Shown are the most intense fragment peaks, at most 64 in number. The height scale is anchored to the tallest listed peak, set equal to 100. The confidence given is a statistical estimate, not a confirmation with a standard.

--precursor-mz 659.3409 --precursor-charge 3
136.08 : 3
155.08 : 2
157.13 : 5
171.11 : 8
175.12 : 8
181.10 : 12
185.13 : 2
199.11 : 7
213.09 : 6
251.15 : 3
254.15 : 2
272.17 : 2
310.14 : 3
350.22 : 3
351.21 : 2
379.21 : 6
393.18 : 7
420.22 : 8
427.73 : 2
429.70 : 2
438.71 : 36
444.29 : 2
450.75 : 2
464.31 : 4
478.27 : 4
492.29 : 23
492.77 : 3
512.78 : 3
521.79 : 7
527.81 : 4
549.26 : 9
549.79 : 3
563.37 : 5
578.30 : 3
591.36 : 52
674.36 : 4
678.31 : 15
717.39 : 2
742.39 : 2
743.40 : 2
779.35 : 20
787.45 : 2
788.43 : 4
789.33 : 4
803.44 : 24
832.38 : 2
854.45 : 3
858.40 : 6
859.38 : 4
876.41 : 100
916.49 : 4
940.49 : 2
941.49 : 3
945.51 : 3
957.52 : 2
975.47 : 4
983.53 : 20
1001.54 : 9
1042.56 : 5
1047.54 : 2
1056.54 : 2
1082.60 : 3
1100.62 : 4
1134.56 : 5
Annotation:
- y1, 175.12
- y4, 420.22
- y5, 549.26
- y6, 678.31
- y7, 779.35
- y8, 876.41
- y8++, 438.71
- y9, 975.47
- b4, 379.21
- b5, 492.29
- b6, 591.36
- b8, 803.44
- b9++, 450.75
- b10, 1001.54
- b11, 1100.62
- y8-H2O, 858.40
- y8-NH3, 859.38
- y8-H2O++, 429.70
- b10-H2O, 983.53
- b11-H2O, 1082.60
- a4, 351.21
- a6, 563.37
- int(AV), 171.11
- int(PT-H2O), 181.10
- int(PT), 199.11
- int(PD), 213.09
- int(HL), 251.15
- int(PDP), 310.14
- int(VHL), 350.22
Match: AAVHLVPDPTVPTEESGTR 0.99
Molecular formula: C85H138N24O30
Theoretical neutral mass: 1975.0011 Da
Matched intensity: 79%
Protein's organism: Frankia alni
Precursor neutral mass: 1975.001 Da

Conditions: Sampled organism(s): Frankia alni ACN14a. Experimental condition: strain: ACN14a. The proteins were cleaved with trypsin. What were the spectra measured on? Q Exactive.